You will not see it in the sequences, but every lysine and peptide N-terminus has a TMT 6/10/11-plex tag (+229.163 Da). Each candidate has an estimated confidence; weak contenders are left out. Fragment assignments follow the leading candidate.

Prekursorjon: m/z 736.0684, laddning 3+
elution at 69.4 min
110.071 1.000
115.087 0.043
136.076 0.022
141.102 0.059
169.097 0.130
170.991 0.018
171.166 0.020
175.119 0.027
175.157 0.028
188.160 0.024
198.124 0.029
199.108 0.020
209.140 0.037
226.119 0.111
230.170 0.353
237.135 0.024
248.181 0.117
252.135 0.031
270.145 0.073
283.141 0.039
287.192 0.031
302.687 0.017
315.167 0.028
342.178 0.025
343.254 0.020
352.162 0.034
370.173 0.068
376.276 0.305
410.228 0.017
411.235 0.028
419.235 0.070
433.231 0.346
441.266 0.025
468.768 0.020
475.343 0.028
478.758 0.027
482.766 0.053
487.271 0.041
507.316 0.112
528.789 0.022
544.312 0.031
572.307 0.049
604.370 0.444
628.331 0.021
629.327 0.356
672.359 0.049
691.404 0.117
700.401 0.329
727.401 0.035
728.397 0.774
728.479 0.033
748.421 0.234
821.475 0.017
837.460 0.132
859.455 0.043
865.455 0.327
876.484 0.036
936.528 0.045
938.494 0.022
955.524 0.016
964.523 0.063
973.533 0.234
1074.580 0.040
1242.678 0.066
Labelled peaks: {"376.276": "y1", "507.316": "y2", "604.370": "y3", "302.687": "y3^2", "691.404": "y4", "748.421": "y5", "876.484": "y6", "973.533": "y7", "487.271": "y7^2", "1074.580": "y8", "1242.678": "y10", "287.192": "b1", "441.266": "b3", "572.307": "b4", "629.327": "b5", "728.397": "b6", "865.455": "b7", "433.231": "b7^2", "964.523": "b8", "482.766": "b8^2", "859.455": "y6-17", "955.524": "y7-18", "478.758": "y7-17^2", "528.789": "y8-18^2", "544.312": "a4", "700.401": "a6", "837.460": "a7", "936.528": "a8", "141.102": "int PA-28", "169.097": "int PA", "198.124": "int PQ-28", "199.108": "int TP", "209.140": "int VH-28", "226.119": "int PQ", "237.135": "int VH", "252.135": "int PAT-18", "270.145": "int PAT", "283.141": "int PQG", "370.173": "int PQGS", "110.071": "H immonium", "230.170": "tag ion"}
Rank 1: GPGMGVHVPATPQGSPMK (confident)
Modified residues: only the fixed ones; Elemental formula: C91[13C]8H162N24[15N]2O26S2; Calculated mass: 2205.1804 Da; Explained intensity: 89%; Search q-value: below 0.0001; Source protein: Tubulin-specific chaperone cofactor E-like protein (TBCEL, Q5QJ74); Observed mass: 2205.183 Da

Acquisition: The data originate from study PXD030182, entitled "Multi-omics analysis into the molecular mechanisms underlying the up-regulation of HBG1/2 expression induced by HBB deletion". Sample origin: Homo sapiens. Experimental condition: strain: HUDEP2; material: cells; mixed conditions: wild type and HBB knockout. The proteins underwent trypsin digestion. MS/MS on LTQ Orbitrap, fragmentation by HCD.